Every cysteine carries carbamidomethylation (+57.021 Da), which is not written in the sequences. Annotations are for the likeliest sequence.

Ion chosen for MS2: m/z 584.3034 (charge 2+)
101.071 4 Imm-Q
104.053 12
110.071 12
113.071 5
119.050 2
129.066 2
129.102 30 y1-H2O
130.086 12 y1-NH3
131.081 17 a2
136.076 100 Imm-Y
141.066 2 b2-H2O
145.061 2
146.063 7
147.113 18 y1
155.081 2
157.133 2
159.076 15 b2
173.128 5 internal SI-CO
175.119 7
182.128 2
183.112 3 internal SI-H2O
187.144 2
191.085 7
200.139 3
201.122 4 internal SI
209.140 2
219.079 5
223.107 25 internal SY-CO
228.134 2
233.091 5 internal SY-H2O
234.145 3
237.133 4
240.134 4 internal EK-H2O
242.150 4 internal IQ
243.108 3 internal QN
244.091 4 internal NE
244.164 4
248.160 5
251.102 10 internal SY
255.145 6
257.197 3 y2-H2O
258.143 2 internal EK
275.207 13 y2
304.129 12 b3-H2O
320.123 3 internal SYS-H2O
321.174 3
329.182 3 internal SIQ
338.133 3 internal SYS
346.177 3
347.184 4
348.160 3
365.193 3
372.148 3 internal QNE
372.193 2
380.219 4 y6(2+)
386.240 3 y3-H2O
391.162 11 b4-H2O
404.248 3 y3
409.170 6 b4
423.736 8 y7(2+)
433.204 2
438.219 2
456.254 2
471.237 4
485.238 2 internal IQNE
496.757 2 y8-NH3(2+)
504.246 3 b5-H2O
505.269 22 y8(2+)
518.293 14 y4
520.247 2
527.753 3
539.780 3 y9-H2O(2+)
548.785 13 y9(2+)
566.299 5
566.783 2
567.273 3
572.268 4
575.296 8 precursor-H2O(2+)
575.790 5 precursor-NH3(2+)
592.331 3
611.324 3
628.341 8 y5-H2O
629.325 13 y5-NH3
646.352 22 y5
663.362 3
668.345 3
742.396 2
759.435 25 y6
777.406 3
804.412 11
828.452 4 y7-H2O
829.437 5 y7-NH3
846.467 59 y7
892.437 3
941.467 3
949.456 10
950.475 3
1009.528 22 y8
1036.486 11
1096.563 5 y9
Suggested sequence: ASYSIQNEKK, probability 99%
Mods: none
Molecular formula: C50H82N14O18
Theoretical neutral mass: 1166.5932 Da
Source protein: Phospholipid scramblase 4 (Plscr4, P58196)
Protein positions: 227-236
Order taken from the database: none

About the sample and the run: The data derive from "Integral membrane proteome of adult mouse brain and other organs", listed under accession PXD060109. Organism(s): Mus musculus. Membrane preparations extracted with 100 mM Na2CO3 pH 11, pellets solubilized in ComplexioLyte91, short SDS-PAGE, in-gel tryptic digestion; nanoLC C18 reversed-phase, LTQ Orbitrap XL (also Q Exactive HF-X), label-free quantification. Sample details: genotype: wild type; material: lung; extract: integral membrane fraction (carbonate-extracted); time: adult. The digestion used trypsin.